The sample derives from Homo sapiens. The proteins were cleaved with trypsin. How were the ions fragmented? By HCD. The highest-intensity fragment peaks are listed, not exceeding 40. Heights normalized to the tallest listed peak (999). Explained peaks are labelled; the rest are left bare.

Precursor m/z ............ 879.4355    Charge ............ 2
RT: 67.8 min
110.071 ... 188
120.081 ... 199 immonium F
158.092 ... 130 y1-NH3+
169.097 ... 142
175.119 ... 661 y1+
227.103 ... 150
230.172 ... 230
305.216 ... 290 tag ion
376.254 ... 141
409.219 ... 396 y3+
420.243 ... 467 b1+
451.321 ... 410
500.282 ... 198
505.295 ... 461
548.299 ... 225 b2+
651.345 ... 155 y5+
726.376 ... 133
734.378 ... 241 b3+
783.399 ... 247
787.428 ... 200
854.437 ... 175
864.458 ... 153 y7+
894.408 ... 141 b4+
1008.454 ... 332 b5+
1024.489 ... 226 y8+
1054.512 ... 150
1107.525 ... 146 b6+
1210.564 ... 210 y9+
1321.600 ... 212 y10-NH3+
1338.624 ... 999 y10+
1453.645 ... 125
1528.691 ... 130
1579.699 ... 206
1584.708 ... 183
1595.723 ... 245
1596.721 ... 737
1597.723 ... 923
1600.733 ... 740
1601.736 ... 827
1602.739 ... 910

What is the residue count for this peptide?
Length: 11 residues.

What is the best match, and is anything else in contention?
(tmtpro)-DQWC(cam)NVLEFSR
Confidence: 99%

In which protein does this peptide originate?
DCN1-like protein 4 (DCUN1D4, Q92564), residues 250 to 260.